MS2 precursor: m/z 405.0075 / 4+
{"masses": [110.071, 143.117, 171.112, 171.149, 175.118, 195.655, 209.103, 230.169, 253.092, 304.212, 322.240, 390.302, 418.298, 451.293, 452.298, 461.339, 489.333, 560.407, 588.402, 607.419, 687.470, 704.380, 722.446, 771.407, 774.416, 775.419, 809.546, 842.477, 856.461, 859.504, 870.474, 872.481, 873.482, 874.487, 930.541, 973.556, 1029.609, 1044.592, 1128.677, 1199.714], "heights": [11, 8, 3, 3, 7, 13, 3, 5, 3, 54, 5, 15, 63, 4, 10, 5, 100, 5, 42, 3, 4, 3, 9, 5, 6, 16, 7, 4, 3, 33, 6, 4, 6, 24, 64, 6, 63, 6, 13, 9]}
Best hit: [TMTpro]-IAVVAHDK[TMTpro]R (high)
Share of listed intensity explained: 80%; Backbone bonds with an ion: 8 of 8; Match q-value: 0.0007; Observed mass: 1616.001 Da; Order not fixed by the main ion series: none
Marked peaks: 110.07 -> imm. H, 143.12 -> internal AV-CO, 171.11 -> internal AV, 175.12 -> y1, 209.10 -> internal AH, 253.09 -> internal HD, 304.21 -> y2++, 390.30 -> a1, 418.30 -> b1, 461.34 -> a2, 489.33 -> b2, 560.41 -> a3, 588.40 -> b3, 607.42 -> y2, 687.47 -> b4, 722.45 -> y3, 842.48 -> y4-NH3, 859.50 -> y4, 930.54 -> y5, 1029.61 -> y6, 1128.68 -> y7, 1199.71 -> y8

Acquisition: For digestion, trypsin was used. For these measurements the instrument was Orbitrap Exploris 480. The software merged each recognised isotope cluster into one peak at charge 1.